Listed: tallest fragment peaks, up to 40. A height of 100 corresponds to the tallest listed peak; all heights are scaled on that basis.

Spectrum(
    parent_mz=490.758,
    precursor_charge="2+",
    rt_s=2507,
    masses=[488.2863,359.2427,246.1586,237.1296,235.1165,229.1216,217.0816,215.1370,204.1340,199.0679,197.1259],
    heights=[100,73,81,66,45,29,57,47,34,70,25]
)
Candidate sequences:
* ESYLELAR	good
Molecular formula: C43H69N11O15
Theoretical neutral mass: 979.4975 Da
Neutral mass: 979.501 Da
Cleavage: one end was not made by the enzyme
Order not shown by the fragments: E1-S2, Y3-L4, A7-R8
Fragment assignments: b2-18 at 199.07; b2 at 217.08; y2 at 246.16; y3 at 359.24; y4 at 488.29

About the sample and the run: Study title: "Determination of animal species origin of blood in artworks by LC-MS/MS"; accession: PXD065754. The sample: extract: tryptic peptide digest. Peptides were produced with trypsin as the protease. Acquisition was done on timsTOF HT.